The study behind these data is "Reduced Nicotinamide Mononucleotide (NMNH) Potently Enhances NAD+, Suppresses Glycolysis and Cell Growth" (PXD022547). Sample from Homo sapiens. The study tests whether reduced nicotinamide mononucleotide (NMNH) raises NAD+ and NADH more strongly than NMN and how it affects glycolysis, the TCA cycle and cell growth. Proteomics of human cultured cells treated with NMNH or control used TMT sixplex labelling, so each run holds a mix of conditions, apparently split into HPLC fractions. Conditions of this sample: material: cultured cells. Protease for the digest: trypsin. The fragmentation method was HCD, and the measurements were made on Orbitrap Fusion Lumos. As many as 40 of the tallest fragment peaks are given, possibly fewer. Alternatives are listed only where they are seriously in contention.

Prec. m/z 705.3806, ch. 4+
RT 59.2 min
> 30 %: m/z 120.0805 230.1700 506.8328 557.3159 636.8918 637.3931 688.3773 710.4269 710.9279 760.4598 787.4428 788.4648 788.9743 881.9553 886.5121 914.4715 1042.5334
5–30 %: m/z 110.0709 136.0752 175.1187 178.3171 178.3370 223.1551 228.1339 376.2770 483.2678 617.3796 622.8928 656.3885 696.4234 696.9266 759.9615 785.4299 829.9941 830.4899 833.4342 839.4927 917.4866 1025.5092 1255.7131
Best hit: (tmt)-LSEEVVVAPNQESGMK(tmt)TADSLR
Confidence: 0.90
Competing matches: none
PTMs: a TMT 6/10/11-plex tag on the N-terminus and a TMT 6/10/11-plex tag on K16; Molecular formula: C114[13C]8H206N30[15N]2O41S; Theoretical neutral mass: 2817.4948 Da; Mass error: -0.5 ppm; Share of listed intensity explained: 22%; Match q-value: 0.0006; Source protein: Zinc finger CCCH domain-containing protein 14 (ZC3H14, Q6PJT7); Location: 474-495; Organism: Homo sapiens
Annotation: 175.12 = y1, 230.17 = tag ion, 688.38 = b4, 787.44 = b5, 833.43 = y13++, 881.96 = y14++, 886.51 = b6, 917.49 = y15++